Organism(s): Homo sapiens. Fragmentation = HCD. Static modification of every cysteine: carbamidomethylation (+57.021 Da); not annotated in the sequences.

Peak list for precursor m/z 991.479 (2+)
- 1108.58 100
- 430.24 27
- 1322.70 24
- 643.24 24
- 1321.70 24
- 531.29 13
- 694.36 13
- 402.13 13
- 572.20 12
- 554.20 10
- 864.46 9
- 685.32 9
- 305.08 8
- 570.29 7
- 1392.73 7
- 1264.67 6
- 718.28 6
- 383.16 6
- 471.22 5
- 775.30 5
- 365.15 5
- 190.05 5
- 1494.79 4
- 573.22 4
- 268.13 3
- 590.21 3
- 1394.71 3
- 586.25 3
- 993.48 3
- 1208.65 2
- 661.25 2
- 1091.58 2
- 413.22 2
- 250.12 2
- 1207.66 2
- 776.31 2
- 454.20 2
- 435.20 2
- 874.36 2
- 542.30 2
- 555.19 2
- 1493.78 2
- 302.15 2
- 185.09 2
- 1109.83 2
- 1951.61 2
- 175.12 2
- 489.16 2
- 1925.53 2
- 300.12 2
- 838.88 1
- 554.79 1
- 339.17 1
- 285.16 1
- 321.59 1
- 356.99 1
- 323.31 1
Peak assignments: y1+ +R 175.12; y4+ +PAS 430.24; y5+ +T 531.29; y6+ +Y 694.36; y8+ +GL 864.46; y10+ +PF 1108.58; y10++ 554.79; y11+ +V 1207.66; y12+ +G 1264.67; y13+ +G 1321.70; y14+ +A 1392.73; y15+ +T 1493.78; b1+ +(ac)-M(ox) 190.05; b2+ +D 305.08; b3+ +P 402.13; b4+ +S 489.16; b5+ +T 590.21; b6+ +A 661.25; b7+ +G 718.28; b8+ +G 775.30; b9+ +V 874.36; y4-NH3+ 413.22; b5-H2O+ 572.20; b6-H2O+ 643.24; internal-PS 185.09; internal-AGGV 285.16; internal-DPS 300.12; internal-PFG 302.15; internal-PSTAGG 471.22; y13+ M+1 1322.70
Suggested sequence: (ac)-M(ox)DPSTAGGVPFGLYTPASR
Chance of being right: 99%
Modified residues: acetylation on the N-terminus and oxidation on M1; Elemental formula: C87H132N22O29S; Calculated monoisotopic mass: 1980.9251 Da; Cleavages seen: 14 of 18; Source protein: E3 ubiquitin-protein ligase ZNRF1 (ZNRF1, Q8ND25); Species: Homo sapiens; Observed mass: 1980.943 Da; Residues whose order the peaks leave open: P10-F11, G12-L13, P16-S18